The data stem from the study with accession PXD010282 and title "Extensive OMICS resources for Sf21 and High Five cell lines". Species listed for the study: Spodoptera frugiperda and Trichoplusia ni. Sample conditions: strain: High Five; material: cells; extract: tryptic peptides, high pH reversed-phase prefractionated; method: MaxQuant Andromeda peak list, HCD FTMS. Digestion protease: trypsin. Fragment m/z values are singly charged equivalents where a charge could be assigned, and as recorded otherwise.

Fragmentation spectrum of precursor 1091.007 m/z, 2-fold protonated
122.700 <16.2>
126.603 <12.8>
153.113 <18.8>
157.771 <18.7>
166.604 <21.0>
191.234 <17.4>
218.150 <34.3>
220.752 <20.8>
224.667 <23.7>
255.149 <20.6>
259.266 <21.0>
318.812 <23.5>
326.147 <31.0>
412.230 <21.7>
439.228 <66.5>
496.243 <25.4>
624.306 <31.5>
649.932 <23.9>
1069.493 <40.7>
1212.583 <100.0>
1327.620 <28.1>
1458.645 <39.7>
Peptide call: [Carbamyl]-GPQLFHMDPSGTFVQYDAK 40% / anything else 60%
Marked peaks: 218.150 [y2]; 326.147 [b3]; 439.228 [b4]; 496.243 [y4]; 624.306 [y5]; 1212.583 [y11]; 1327.620 [y12]; 1458.645 [b13]